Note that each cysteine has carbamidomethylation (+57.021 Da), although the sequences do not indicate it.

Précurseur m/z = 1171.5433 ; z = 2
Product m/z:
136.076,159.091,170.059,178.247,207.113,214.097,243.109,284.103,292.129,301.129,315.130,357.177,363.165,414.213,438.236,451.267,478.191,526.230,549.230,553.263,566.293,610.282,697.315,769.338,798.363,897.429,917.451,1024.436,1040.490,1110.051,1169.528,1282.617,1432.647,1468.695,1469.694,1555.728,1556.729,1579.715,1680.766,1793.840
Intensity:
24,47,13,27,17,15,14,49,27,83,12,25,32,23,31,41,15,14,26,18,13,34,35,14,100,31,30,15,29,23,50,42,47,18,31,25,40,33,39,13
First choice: AYQADITFGTNNEFGFDYLR
Confidence: fairly high, 90%
Modified residues: none | Elemental formula: C107H148N26O34 | Precursor error: +3.0 ppm | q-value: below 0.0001 | Protein: Protein translocase subunit SecA (secA, A0A0T7APW0) | Neutral mass: 2341.072 Da | Order not fixed by the main ion series: A1-Q3, A4-D5, G9-E13, F14-F16, Y18-R20
Peak labels:
imm(Y) 136.076
a(2) 207.113
int. QAD 315.130
b(3) 363.165
y(3) 451.267
int. YQAD 478.191
b(5) 549.230
y(4) 566.293
y(15)++ 897.429
y(7) 917.451
y(12) 1432.647
y(13) 1579.715
y(14) 1680.766
y(15) 1793.840

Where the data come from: The biological material was derived from Prevotella intermedia ATCC 25611 = DSM 20706. The sample was digested using trypsin. The measurements were made on Orbitrap Fusion Lumos.